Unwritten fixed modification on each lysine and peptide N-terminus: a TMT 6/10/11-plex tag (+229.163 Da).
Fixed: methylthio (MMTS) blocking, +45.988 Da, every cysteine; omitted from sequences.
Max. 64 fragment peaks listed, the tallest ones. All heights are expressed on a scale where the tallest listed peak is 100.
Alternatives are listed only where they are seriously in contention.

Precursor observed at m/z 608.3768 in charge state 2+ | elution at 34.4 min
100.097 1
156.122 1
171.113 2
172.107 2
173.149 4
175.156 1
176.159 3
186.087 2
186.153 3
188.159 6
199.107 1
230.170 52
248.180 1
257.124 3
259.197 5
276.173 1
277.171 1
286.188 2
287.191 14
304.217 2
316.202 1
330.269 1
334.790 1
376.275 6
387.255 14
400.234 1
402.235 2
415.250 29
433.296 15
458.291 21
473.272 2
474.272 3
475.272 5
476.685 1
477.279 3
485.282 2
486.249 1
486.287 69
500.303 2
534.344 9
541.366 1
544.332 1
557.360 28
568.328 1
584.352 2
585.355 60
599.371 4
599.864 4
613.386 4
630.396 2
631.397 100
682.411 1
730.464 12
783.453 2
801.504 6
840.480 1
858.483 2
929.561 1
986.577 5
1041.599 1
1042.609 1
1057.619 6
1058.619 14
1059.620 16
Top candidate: GQAVPTGK - near certain
Modifications: only the fixed ones
Formula: C48[13C]8H96N12[15N]2O15
Theoretical neutral mass: 1214.7389 Da
Precursor error: +0.1 ppm
Intensity explained: 81%
Residues the ladder does not order: none
Peak assignments: 376.275 is y1+ +K, 433.296 is y2+ +G, 534.344 is y3+ +T, 631.397 is y4+ +P, 316.202 is y4++, 730.464 is y5+ +V, 801.504 is y6+ +A, 929.561 is y7+ +Q, 287.191 is b1+ +G, 415.250 is b2+ +Q, 486.287 is b3+ +A, 585.355 is b4+ +V, 682.411 is b5+ +P, 783.453 is b6+ +T, 840.480 is b7+ +G, 613.386 is y4-H2O+, 568.328 is b4-NH3+, 259.197 is a1+, 387.255 is a2+, 458.291 is a3+, 557.360 is a4+, 599.371 is precursor-H2O++, 599.864 is precursor-NH3++, 171.113 is int. AV, 199.107 is int. PT, 230.170 is whole tag

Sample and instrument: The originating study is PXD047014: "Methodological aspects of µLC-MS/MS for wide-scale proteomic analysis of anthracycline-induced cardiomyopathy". The biological source of the sample is Oryctolagus cuniculus. Sample conditions: strain: New Zealand White; material: left ventricular myocardium; tmt channels: daunorubicin-treated and saline control, 3 animals each. Digestion: trypsin. Instrument = Q Exactive; fragmentation = HCD.